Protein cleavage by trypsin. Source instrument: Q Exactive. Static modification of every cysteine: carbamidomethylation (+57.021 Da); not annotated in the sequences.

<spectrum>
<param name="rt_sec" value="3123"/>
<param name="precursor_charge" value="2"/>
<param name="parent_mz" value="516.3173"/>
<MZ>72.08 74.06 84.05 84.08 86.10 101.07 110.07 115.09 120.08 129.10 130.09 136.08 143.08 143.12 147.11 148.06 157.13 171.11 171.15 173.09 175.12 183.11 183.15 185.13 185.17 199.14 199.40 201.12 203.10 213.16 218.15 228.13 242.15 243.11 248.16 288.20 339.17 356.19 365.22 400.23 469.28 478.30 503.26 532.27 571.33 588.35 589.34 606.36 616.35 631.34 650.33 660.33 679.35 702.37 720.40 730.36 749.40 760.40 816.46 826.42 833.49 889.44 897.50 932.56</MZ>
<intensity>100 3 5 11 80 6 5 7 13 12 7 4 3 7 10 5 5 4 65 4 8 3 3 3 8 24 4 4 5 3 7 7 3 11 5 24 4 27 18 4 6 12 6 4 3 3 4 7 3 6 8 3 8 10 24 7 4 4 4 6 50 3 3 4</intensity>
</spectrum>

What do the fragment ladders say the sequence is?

The neutral mass of the precursor (m/z 516.3173, 2+) is 1030.620 Da.

With water plus a proton (19.018) as the starting point, the y ladder from the C-terminus reads:
y1 147.11: +128.09 = K
y2 218.15: +71.04 = A
y3 365.22: +147.07 = F
y4 478.30: +113.08 = L/I
y5 606.36: +128.06 = Q
y6 720.40: +114.04 = N
y7 833.49: +113.09 = L/I
y8 932.56: +99.07 = V
The whole peptide (MH+) lies 99.07 above the last y ion, matching V

The match is VVLNQLFAK (calculated mass 1030.618 Da). Caveat: nothing in these steps tells L from I.

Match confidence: 0.99
Peak labels: imm V = 72.08, imm Q-NH3 = 84.05, imm K-NH3 = 84.08, imm L/I = 86.10, imm Q = 101.07, imm F = 120.08, y1-H2O = 129.10, y1-NH3 = 130.09, y1 = 147.11, a2 = 171.15, int(VL-CO) = 185.17, b2 = 199.14, y2-NH3 = 201.12, int(VL) = 213.16, y2 = 218.15, int(LN) = 228.13, int(QL) = 242.15, int(NQ) = 243.11, int(LNQ) = 356.19, y3 = 365.22, int(LNQL) = 469.28, y4 = 478.30, int(NQLF) = 503.26, y5-NH3 = 589.34, y5 = 606.36, y6 = 720.40, y7-NH3 = 816.46, y7 = 833.49, y8 = 932.56